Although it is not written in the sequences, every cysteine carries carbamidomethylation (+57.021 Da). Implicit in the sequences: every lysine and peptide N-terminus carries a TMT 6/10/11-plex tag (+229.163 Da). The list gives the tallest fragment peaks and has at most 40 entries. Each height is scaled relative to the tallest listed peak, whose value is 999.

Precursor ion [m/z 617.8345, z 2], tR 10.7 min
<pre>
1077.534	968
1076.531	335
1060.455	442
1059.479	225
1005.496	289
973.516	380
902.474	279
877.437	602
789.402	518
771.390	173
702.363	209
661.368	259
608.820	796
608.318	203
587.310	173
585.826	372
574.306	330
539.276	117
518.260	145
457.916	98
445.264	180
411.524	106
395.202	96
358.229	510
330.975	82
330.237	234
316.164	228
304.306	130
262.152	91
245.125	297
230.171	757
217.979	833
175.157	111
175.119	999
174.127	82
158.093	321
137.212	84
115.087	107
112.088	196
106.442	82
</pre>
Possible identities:
  QSEQSIASR	firm
Mass error: +2.3 ppm
Share of listed intensity explained: 59%
Species: Rattus norvegicus
Assigned peaks:
<pre>
1077.534	968 unknown
1076.531	335 unknown
1060.455	442 unknown
1059.479	225 unknown
1005.496	289 unknown
973.516	380 b7
902.474	279 b6
877.437	602 y8
789.402	518 b5
771.390	173 b5-18
702.363	209 b4
661.368	259 y6
608.820	796 prec-18(2+)
608.318	203 unknown
587.310	173 unknown
585.826	372 unknown
574.306	330 b3
539.276	117 unknown
518.260	145 unknown
457.916	98 unknown
445.264	180 b2
411.524	106 unknown
395.202	96 unknown
358.229	510 b1
330.975	82 unknown
330.237	234 a1
316.164	228 y3-17
304.306	130 unknown
262.152	91 y2
245.125	297 y2-17
230.171	757 tag ion
217.979	833 unknown
175.157	111 unknown
175.119	999 y1
174.127	82 unknown
158.093	321 y1-17
137.212	84 unknown
115.087	107 unknown
112.088	196 imm R-17
106.442	82 unknown
</pre>

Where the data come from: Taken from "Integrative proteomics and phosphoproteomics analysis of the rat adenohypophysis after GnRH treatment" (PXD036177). Species: Rattus norvegicus. Sample conditions: material: adenohypophysis; multiplexed conditions: negative control and GnRH (gonadorelin) treated. Protease used: trypsin. How were the spectra acquired? On Q Exactive HF, using HCD.